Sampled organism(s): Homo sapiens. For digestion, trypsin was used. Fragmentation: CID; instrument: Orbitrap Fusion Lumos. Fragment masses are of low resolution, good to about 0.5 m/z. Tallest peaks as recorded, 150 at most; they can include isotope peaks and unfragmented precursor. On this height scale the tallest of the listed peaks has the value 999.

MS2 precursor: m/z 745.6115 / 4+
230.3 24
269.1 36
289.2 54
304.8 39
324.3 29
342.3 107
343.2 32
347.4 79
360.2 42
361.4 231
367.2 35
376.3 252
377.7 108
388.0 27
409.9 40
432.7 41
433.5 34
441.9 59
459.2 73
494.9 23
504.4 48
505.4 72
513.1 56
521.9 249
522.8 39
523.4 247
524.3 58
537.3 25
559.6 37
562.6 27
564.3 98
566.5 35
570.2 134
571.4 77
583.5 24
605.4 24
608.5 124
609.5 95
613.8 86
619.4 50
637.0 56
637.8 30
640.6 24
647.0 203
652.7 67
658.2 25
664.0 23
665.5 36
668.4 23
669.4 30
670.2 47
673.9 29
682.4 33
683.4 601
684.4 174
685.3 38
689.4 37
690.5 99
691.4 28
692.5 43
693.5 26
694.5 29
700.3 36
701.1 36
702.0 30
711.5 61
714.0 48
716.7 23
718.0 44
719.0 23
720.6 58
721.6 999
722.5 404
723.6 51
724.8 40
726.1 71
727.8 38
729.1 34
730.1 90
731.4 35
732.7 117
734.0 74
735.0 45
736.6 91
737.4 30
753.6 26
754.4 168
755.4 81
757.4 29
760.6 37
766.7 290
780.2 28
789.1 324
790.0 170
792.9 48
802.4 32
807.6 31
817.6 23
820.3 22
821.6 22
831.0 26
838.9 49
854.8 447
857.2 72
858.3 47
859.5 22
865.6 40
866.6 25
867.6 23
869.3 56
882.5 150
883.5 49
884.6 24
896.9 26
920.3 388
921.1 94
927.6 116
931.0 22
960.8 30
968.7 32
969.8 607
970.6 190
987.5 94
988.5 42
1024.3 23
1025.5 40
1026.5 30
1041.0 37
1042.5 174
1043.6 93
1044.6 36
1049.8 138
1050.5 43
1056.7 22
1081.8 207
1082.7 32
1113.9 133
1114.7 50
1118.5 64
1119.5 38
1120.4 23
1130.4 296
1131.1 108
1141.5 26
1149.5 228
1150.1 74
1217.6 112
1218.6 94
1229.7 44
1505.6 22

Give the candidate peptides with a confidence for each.
- (+229.16)-HLGAIPPESGDFQEMVC(+57.02)QAC(+57.02)M(+15.99)K(+229.16) (confidence 0.99)

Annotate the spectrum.
342.3 y3++, 361.4 b5++, 367.2 b1+, 376.3 y1+, 377.7 y4++, 521.9 y6++, 523.4 y2+, 524.3 y2+ 13C, 608.5 b4+, 683.4 y3+, 684.4 y3+ 13C, 721.6 b5+, 722.5 b5+ 13C, 754.4 y4+, 755.4 y4+ 13C, 838.9 y11++, 854.8 b14++, 882.5 y5+, 883.5 y5+ 13C, 920.3 b15++, 969.8 b16++, 1025.5 y6-NH3+, 1026.5 y6-NH3+ 13C, 1042.5 y6+, 1043.6 y6+ 13C, 1049.8 b17++, 1081.8 y16++, 1113.9 b18++, 1130.4 y17++, 1141.5 y7+, 1149.5 b19++

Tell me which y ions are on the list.
y1, y2, y3, y4, y5, y6, y7, y11, y16 and y17.

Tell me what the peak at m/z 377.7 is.
The annotation at m/z 377.7 is y4++, which stands for the last 4 residues (ACMK), charge 2+.

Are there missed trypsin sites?
No, none.

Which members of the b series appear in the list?
b1, b4, b5, b14, b15, b16, b17, b18 and b19.